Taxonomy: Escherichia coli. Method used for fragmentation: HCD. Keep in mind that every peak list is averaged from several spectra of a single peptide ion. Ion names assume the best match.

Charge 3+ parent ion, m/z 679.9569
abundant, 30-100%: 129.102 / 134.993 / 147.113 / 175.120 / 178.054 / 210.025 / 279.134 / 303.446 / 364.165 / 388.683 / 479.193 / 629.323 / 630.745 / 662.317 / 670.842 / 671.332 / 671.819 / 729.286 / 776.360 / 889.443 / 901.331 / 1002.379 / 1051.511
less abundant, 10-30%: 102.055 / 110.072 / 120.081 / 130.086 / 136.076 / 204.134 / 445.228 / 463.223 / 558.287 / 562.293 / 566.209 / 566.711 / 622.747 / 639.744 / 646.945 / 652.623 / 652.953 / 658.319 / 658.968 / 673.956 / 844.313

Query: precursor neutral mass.
Subtract 1.00728 from the m/z and multiply the result by 3: 2036.849 Da.

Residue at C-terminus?
K, lysine.

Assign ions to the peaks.
- 147.11: y1
- 204.13: y2
- 364.17: y3
- 479.19: y4
- 729.29: y6
- 844.31: y7
- 901.33: y8
- 1002.38: y9
- 558.29: b5
- 629.32: b6
- 776.36: b7
- 388.68: b7^2
- 889.44: b8
- 445.23: b8^2
- 129.10: y1-H2O
- 130.09: y1-NH3
- 566.21: y10-H2O^2
- 622.75: y11-H2O^2
- 120.08: b2-H2O^2
- 673.96: p-H2O^3
- 136.08: imm(Y)
- 566.71: y10-H2O^2 M+1

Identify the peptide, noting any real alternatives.
KQSVDAM[Oxidation]LM[Oxidation]TGDSYDC[Carbamidomethyl]GK, probability 99%

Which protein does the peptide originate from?
UTP--glucose-1-phosphate uridylyltransferase (galF, P0AAB6), residues 248 to 265.